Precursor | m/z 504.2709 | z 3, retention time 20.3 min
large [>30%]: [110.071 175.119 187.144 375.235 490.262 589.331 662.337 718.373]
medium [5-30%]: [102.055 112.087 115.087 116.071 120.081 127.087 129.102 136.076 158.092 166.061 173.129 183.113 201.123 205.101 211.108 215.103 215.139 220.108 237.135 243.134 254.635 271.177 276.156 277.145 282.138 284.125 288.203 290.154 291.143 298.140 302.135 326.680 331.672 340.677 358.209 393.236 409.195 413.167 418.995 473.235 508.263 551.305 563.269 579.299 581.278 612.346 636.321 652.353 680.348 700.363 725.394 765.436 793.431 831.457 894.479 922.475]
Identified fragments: 102.06 (immonium E), 110.07 (immonium H), 112.09 (immonium R-NH3), 158.09 (y1-NH3), 173.13 (internal SI-CO), 175.12 (y1), 183.11 (internal SI-H2O), 187.14 (internal TL-CO), 201.12 (internal SI), 215.10 (internal VD), 215.14 (internal TL), 237.14 (b2), 243.13 (internal LE), 254.64 (b4^2+), 271.18 (y2-NH3), 284.13 (internal VDS-H2O), 288.20 (y2), 290.15 (b5^2+), 302.14 (internal VDS), 331.67 (b6-H2O^2+), 340.68 (b6^2+), 358.21 (y3-NH3), 375.24 (y3), 393.24 (b3), 409.20 (internal HRD), 473.24 (y4-NH3), 490.26 (y4), 508.26 (b4), 551.31 (a5), 579.30 (b5), 589.33 (y5), 652.35 (a6), 662.34 (b6-H2O), 680.35 (b6), 700.36 (y6-H2O), 718.37 (y6), 765.44 (a7), 793.43 (b7), 831.46 (y7), 894.48 (a8), 922.48 (b8)
Peptide candidates:
  VHRDATLEVDSIR - very high
Elemental formula: C63H107N21O22; Monoisotopic mass: 1509.7900 Da; Error: +0.6 ppm; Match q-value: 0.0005; Source protein: Basement membrane-specific heparan sulfate proteoglycan core protein-like (O3P69_003489, A0AAW0UHW4); Position in protein: 130-142; Protein's organism: Scylla paramamosain; Order not shown by the fragments: V1-H2

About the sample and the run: The sample under study is from Scylla paramamosain. The proteins were cleaved with trypsin. Mass spectrometer: Orbitrap Fusion Lumos. Fragmentation method: HCD.